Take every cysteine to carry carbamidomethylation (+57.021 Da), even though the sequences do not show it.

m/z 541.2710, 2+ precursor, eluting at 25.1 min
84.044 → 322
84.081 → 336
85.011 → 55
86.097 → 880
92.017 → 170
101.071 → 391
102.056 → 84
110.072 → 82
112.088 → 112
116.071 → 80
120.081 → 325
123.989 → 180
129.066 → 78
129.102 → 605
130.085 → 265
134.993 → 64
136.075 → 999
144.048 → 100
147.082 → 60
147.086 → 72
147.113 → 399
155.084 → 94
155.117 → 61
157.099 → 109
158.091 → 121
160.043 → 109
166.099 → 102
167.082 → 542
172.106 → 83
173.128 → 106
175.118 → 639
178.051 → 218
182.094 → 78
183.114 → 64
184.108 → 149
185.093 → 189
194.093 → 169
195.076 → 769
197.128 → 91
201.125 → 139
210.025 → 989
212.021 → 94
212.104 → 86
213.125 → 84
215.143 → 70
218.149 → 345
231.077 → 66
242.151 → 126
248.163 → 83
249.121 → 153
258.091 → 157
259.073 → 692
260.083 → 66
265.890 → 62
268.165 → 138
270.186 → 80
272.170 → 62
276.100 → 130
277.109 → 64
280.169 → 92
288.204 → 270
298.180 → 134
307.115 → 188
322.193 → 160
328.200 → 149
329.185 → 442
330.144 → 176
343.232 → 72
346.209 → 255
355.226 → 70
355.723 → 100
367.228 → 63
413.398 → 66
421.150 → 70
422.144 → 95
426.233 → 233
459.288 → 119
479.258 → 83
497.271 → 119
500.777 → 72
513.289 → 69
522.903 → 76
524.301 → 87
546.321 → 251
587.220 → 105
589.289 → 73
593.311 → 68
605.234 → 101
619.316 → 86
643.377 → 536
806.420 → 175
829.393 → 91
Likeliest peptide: QM(+15.99)YPSIQAK
Confidence: 99%
Modifications: oxidation on M2
Calculated monoisotopic mass: 1080.5274 Da
Intensity explained: 47%
Bonds covered: 7 of 8
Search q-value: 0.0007
Protein match: Neurofibromin (Nf1, Q04690)
Taxon: Mus musculus
Neutral mass: 1080.527 Da
Stretches of unproven order: Q1-M2
Marked peaks:
y1	147.113
y2	218.149
y3	346.209
y4	459.288
y5	546.321
y6	643.377
y6^2	322.193
b2	276.100
y1-H2O	129.102
y1-NH3	130.085
y2-NH3	201.125
y3-H2O	328.200
y3-NH3	329.185
b2-CH4SO	212.104
b2-H2O	258.091
b2-NH3	259.073
b3-H2O	421.150
b3-NH3	422.144
b5-H2O	605.234
a1	101.071
int PSIQ	426.233
int PSIQA	497.271
imm. Q-NH3	84.044
imm. K-NH3	84.081
imm. L/I	86.097
imm. Y	136.075

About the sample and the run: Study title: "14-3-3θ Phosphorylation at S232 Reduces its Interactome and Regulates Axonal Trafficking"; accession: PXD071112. Sample origin: Mus musculus. Sample conditions: material: cerebral cortex; genotype: 14-3-3θ S232A knock-in; sex: male; time: 3 months of age; extract: anti-14-3-3θ immunoprecipitation. Enzyme: trypsin. Tandem mass spectra were obtained on LTQ Orbitrap Velos by means of HCD fragmentation.